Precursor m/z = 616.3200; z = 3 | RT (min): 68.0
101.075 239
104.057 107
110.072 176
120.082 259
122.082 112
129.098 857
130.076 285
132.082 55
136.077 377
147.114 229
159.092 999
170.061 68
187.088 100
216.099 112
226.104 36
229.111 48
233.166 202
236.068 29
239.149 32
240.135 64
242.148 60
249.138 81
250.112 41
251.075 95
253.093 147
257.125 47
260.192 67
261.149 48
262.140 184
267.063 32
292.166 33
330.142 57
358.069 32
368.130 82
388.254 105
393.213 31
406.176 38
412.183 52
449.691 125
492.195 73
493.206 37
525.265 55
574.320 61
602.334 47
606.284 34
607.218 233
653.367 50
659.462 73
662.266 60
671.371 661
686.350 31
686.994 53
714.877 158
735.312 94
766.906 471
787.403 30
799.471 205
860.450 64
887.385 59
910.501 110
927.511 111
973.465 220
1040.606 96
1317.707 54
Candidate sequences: {"GAWSQNYLQKPGEGALK": "99%"}
Modified residues: none; Chemical formula: C83H127N23O25; Error: +0.4 ppm; Matched intensity: 47%; Order taken from the database: G1-W3, S4-Q5, G12-E13, G14-A15
Explained peaks: 136.08 (imm. Y); 147.11 (y1); 159.09 (imm. W); 216.10 (int SQ); 242.15 (int LQ); 260.19 (y2); 330.14 (int SQN); 388.25 (y4); 412.18 (int PGEGA); 493.21 (int SQNY); 525.27 (int PGEGAL); 574.32 (y6); 602.33 (y11^2+); 653.37 (y7-H2O); 671.37 (y7); 714.88 (y13-NH3^2+); 766.91 (y14^2+); 799.47 (y8); 910.50 (y9-NH3); 927.51 (y9); 1040.61 (y10); 1317.71 (y12)

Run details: Sample: Paramecium tetraurelia. Recorded for this sample: material: whole-cell extract; time: beginning of sexual cycle (meiosis); medium: WGP medium, then starved; extract: anti-FLAG immunoprecipitate. Digestion protease: trypsin. Source instrument: Q Exactive.